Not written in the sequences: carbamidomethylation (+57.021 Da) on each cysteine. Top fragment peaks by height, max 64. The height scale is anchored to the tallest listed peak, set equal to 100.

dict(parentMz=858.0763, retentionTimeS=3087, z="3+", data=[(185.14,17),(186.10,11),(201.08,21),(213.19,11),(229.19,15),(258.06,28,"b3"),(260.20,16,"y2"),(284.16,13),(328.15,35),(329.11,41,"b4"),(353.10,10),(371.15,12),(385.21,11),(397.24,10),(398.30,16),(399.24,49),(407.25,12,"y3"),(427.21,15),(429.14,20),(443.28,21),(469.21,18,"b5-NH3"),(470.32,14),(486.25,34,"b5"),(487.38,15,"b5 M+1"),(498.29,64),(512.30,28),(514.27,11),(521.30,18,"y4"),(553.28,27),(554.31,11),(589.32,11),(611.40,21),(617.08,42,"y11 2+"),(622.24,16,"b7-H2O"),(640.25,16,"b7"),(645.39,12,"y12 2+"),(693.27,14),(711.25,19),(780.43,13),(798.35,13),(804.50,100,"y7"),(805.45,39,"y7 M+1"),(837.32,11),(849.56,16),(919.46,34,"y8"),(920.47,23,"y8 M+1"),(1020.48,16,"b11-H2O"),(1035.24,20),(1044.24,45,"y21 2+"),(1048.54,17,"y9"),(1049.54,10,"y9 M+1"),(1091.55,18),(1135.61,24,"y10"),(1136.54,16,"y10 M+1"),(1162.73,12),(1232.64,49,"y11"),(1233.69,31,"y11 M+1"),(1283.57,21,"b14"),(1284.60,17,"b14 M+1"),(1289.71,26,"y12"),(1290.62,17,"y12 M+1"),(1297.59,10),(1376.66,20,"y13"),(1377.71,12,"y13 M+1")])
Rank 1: AGEAR(cit)PGPTAESASGPSEDPSVNFLK
Match confidence: good, 90%
Modifications: citrullination on R5; Formula: C109H170N30O42; Theoretical neutral mass: 2571.2089 Da; Error: -0.7 ppm

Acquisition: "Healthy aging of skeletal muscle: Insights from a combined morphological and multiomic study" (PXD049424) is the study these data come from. The material is from Homo sapiens. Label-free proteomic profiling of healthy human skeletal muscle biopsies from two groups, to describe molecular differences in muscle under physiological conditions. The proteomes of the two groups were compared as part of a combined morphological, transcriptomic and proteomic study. The sample: material: skeletal muscle biopsy; clinical group: healthy (no neuromuscular disorder); extract: whole tissue protein lysate, tryptic digest. Enzyme used for proteolysis: trypsin. Setup: Orbitrap Fusion Lumos, HCD. Expect fragment mass errors of up to 0.5 m/z.